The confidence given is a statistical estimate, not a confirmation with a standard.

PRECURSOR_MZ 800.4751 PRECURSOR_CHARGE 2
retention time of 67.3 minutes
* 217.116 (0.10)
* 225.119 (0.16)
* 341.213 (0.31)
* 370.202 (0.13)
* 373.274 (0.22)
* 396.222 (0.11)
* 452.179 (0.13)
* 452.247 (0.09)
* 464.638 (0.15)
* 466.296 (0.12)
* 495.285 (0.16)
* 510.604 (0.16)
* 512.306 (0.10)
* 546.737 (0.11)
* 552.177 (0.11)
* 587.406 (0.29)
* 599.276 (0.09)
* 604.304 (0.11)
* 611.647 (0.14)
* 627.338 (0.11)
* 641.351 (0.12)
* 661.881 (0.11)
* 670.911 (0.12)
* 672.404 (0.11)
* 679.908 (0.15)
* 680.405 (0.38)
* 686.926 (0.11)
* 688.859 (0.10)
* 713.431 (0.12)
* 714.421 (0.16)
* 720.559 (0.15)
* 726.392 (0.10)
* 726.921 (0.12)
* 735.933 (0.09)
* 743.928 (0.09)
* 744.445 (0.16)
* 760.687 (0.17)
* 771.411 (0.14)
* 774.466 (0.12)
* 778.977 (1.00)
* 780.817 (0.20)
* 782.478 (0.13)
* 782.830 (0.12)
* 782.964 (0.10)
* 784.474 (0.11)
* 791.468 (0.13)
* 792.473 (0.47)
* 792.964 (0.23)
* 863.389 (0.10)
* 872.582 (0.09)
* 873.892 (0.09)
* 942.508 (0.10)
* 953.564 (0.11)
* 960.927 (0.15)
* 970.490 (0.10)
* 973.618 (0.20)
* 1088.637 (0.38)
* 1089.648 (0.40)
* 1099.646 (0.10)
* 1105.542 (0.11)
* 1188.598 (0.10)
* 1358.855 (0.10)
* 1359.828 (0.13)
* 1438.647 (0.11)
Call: IQVK(carb)DTTIATILLK (prob. 0.45); else IQVK(carb)DTTLATILLK (prob. 0.45)
Leucine and isoleucine cannot be told apart here.
Annotation, taking the likeliest candidate: y10 iso1 = 1089.648; y10 = 1088.637; b3 = 341.213; y5 = 587.406; y3 = 373.274; y9 = 973.618; b4-NH3 = 495.285; b2-NH3 = 225.119; y12^2 = 679.908; p-H2O^2 = 791.468; y12-H2O^2 = 670.911; b5 = 627.338; b12-H2O^2 = 661.881; b8 = 942.508; b4 = 512.306; y13^2 = 743.928; y8 = 872.582

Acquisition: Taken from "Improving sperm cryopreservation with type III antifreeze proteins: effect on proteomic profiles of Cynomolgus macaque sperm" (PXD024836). Conditions of this sample: organism: Macaca fascicularis; material: sperm. Protease: trypsin. Spectra were acquired on timsTOF Pro.